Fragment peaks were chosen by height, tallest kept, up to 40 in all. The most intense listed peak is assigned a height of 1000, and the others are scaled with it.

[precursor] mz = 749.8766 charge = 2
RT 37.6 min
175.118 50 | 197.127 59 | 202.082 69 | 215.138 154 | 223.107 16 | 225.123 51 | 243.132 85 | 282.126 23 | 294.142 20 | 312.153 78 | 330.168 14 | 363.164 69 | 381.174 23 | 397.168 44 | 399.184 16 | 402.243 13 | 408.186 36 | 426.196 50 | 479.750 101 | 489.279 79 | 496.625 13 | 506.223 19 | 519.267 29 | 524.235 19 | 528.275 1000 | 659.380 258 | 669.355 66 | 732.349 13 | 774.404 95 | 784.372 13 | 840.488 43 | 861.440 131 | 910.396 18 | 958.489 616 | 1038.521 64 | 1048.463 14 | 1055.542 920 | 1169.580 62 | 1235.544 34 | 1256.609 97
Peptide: ELSNPPSDGISNLR, 99%
Monoisotopic mass: 1497.7423 Da | Precursor error: -2.5 ppm | Matched intensity: 89% | Bonds covered: 10 of 13 | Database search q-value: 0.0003
Annotated peaks: {"y1": 175.118, "y3": 402.243, "y4": 489.279, "y6": 659.380, "y7": 774.404, "y8": 861.440, "y9": 958.489, "y9(2+)": 479.750, "y10": 1055.542, "y10(2+)": 528.275, "y11": 1169.580, "y12": 1256.609, "b2": 243.132, "b3": 330.168, "y10-17": 1038.521, "y10-18(2+)": 519.267, "b2-18": 225.123, "b3-18": 312.153, "b4-18": 426.196, "b5-17": 524.235, "a2": 215.138, "internal SN": 202.082, "internal PPSD": 397.168}

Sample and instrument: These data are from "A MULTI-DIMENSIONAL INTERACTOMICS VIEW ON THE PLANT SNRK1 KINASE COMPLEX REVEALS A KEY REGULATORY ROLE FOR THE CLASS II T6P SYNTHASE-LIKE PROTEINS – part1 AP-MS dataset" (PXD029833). The biological material was derived from Arabidopsis thaliana. The study maps the protein interaction landscape of the plant SnRK1 kinase complex in Arabidopsis. This part holds affinity purification–mass spectrometry runs of GSrhino-tagged SnRK1 subunits and interactors, expressed in cell cultures or seedlings, with some experiments using DSP cross-linking or digitonin. The enzyme used for digestion was trypsin.